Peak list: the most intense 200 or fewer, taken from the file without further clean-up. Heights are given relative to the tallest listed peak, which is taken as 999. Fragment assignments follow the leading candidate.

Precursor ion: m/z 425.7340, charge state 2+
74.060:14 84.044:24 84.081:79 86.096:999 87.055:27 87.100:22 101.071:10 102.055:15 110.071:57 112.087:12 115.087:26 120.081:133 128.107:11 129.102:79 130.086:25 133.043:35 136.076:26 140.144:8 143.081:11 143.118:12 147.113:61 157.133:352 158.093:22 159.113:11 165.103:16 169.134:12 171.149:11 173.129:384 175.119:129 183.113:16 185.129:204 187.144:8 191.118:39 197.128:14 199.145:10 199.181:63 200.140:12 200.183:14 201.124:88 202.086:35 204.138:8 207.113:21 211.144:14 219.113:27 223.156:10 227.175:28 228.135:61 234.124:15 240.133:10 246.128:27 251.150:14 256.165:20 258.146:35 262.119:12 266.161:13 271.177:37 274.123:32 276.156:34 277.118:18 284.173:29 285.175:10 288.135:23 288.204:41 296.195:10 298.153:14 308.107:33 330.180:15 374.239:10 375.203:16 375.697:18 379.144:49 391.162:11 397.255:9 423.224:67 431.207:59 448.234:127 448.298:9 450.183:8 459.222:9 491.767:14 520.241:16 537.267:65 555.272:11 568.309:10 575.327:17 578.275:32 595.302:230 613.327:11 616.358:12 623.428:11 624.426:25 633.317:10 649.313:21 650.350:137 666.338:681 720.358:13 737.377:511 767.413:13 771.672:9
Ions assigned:
* 175.119 = y1 +R
* 288.204 = y2 +L
* 448.234 = y3 +C(+57.02)
* 595.302 = y4 +F
* 298.153 = y4++
* 666.338 = y5 +A
* 737.377 = y6 +A
* 185.129 = b2 +LA
* 256.165 = b3 +A
* 158.093 = y1-NH3
* 271.177 = y2-NH3
* 431.207 = y3-NH3
* 578.275 = y4-NH3
* 649.313 = y5-NH3
* 157.133 = a2
* 115.087 = int. AA-CO
* 143.081 = int. AA
* 191.118 = int. AF-CO
* 219.113 = int. AF
* 246.128 = int. C(+57.02)L-CO
* 274.123 = int. C(+57.02)L
* 308.107 = int. FC(+57.02)
* 379.144 = int. AFC(+57.02)
* 450.183 = int. AAFC(+57.02)
* 86.096 = Imm-L/I
* 112.087 = Imm-R-NH3
* 120.081 = Imm-F
* 133.043 = Imm-C(cam)
* 87.100 = Imm-L/I 13C
Candidates, best first:
- LAAFC(+57.02)LR, 0.99
Molecular formula: C38H63N11O9S
Theoretical neutral mass: 849.4531 Da
Precursor mass error: +0.4 ppm
Matched intensity: 66%
Taxon: Toxoplasma gondii
Measured neutral mass: 849.453 Da
Order not fixed by the main ion series: none

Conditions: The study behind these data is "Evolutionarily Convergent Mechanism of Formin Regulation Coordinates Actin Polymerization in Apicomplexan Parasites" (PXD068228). The sample was taken from Toxoplasma gondii ME49. Sample conditions: strain: ME49; extract: in-gel tryptic digest. For digestion, trypsin was used. Which instrument? Orbitrap Eclipse.